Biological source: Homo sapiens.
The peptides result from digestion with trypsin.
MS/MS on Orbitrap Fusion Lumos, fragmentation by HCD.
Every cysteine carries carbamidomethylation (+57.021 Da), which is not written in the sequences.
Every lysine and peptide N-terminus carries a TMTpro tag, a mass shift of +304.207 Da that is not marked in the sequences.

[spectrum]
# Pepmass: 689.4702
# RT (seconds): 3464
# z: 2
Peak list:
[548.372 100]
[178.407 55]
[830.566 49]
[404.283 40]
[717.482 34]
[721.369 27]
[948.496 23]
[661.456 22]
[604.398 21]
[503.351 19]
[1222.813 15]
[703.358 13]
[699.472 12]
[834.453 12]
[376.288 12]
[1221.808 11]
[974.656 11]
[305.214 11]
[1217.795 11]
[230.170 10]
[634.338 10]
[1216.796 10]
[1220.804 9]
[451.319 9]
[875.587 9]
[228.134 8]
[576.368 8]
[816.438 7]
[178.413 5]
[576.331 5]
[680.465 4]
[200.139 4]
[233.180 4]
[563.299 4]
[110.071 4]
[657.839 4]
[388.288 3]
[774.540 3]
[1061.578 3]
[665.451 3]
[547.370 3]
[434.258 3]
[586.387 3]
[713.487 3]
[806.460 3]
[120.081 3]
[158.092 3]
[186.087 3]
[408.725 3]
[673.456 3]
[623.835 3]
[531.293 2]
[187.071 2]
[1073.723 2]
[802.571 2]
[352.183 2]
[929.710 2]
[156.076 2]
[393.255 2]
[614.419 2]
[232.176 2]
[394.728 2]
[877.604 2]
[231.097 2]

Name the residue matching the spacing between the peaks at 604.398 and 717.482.
The difference is 113.084, which corresponds to leucine or isoleucine (L/I), residue mass 113.084.

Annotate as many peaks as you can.
451.319  y1 +K
548.372  y2 +P
661.456  y3 +I
774.540  y4 +I
875.587  y5 +T
974.656  y6 +V
404.283  b1 +V
503.351  b2 +V
604.398  b3 +T
717.482  b4 +I
830.566  b5 +I
586.387  b3-H2O
699.472  b4-H2O
376.288  a1
802.571  a5
680.465  precursor-H2O++
305.214  whole tag

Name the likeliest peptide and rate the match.
VVTIIPK (prob. 0.99)

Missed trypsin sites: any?
Missed sites: 0.

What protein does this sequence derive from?
Armadillo repeat-containing protein 10 (ARMC10, Q8N2F6), residues 336 to 342.

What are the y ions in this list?
y1, y2, y3, y4, y5 and y6.